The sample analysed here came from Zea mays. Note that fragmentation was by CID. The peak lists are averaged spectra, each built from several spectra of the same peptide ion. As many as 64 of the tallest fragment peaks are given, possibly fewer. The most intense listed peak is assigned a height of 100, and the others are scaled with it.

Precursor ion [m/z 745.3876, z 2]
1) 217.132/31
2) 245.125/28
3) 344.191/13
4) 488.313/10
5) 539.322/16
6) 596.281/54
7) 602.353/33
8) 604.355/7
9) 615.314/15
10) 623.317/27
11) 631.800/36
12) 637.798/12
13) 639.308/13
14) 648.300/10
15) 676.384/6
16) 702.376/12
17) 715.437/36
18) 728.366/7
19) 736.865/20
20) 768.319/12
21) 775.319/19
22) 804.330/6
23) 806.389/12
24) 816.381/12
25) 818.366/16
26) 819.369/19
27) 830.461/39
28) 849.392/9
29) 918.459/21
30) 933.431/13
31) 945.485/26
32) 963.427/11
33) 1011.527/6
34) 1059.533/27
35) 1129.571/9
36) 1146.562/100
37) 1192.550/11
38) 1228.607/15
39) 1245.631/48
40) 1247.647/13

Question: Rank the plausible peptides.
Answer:
#1 MIVSNDDINTLVR - 0.99

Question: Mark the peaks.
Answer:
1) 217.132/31 a2
2) 245.125/28 b2
3) 344.191/13 b3
4) 488.313/10 y4
5) 539.322/16 none
6) 596.281/54 none
7) 602.353/33 y5
8) 604.355/7 none
9) 615.314/15 none
10) 623.317/27 y11++
11) 631.800/36 none
12) 637.798/12 none
13) 639.308/13 none
14) 648.300/10 none
15) 676.384/6 none
16) 702.376/12 none
17) 715.437/36 y6
18) 728.366/7 none
19) 736.865/20 prec-NH3++
20) 768.319/12 none
21) 775.319/19 b7
22) 804.330/6 none
23) 806.389/12 none
24) 816.381/12 none
25) 818.366/16 none
26) 819.369/19 none
27) 830.461/39 y7
28) 849.392/9 none
29) 918.459/21 none
30) 933.431/13 none
31) 945.485/26 y8
32) 963.427/11 none
33) 1011.527/6 none
34) 1059.533/27 y9
35) 1129.571/9 none
36) 1146.562/100 y10
37) 1192.550/11 none
38) 1228.607/15 y11-NH3
39) 1245.631/48 y11
40) 1247.647/13 none

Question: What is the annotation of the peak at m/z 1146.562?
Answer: Ion y10 is the peak at m/z 1146.562: the last 10 residues (SNDDINTLVR), charge 1+.

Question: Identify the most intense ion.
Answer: At m/z 1146.562: y10, corresponding to the last 10 residues (SNDDINTLVR), charge 1+.

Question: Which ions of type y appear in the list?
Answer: y4, y5, y6, y7, y8, y9, y10 and y11.